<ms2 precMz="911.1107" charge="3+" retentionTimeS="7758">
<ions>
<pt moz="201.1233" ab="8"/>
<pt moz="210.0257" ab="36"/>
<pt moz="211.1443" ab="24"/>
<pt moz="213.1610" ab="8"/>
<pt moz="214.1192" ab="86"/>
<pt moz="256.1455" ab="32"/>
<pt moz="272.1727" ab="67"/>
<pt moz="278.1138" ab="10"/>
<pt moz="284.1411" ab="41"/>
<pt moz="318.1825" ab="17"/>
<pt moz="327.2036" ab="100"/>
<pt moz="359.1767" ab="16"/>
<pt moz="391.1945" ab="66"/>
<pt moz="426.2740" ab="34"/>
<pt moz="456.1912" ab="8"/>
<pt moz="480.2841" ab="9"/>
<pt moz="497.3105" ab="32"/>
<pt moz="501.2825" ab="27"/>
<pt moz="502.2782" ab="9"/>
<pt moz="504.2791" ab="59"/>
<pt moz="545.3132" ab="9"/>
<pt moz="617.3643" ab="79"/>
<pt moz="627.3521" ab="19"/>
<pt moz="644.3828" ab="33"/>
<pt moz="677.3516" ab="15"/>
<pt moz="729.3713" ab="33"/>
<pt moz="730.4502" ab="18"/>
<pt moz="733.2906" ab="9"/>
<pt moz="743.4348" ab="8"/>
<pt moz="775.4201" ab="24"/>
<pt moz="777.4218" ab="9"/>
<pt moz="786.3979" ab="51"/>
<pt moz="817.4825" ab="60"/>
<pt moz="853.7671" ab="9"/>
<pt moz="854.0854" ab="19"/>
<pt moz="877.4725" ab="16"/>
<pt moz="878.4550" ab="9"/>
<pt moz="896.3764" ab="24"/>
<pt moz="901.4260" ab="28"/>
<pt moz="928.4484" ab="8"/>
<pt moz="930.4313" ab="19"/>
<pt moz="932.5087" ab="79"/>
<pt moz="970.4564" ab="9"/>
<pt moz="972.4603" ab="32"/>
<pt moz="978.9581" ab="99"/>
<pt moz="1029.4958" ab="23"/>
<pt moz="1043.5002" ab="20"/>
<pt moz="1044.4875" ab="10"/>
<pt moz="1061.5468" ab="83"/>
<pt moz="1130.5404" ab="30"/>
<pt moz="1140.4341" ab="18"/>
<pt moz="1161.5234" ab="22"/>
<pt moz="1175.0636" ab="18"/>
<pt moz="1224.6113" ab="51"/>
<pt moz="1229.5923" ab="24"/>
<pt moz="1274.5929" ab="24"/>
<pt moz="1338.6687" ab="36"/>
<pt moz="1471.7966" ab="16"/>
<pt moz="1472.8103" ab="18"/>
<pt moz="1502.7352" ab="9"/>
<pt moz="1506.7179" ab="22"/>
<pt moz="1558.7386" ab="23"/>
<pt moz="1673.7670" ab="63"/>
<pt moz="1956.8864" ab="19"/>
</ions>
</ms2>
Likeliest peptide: NVLVAFMPWN(deam)GYNYEDSILLSER [very strong]
Mods: deamidation on N10; Chemical formula: C125H183N29O38S; Theoretical neutral mass: 2730.3000 Da; Intensity explained: 63%; Backbone bonds with an ion: 18 of 22; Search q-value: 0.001; Stretches of unproven order: N1-V2, G11-Y12, S21-R23
Peak labels:
201.1233  int(SI)
213.1610  int(VL)
214.1192  b2
256.1455  int(PW-CO)
278.1138  int(YN)
284.1411  int(PW)
318.1825  int(VAF)
327.2036  b3
391.1945  y3
426.2740  b4
456.1912  int(PWN(deam)G)
480.2841  b5-NH3
497.3105  b5
504.2791  y4
617.3643  y5
627.3521  b6-NH3
644.3828  b6
730.4502  y6
775.4201  b7
817.4825  y7
930.4313  y15 2+
932.5087  y8
978.9581  y16 2+
1044.4875  y17 2+
1061.5468  y9
1224.6113  y10
1338.6687  y11
1558.7386  y13
1673.7670  y14
1956.8864  y16

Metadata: The proteins had been digested by trypsin. The measurements were made on Q Exactive.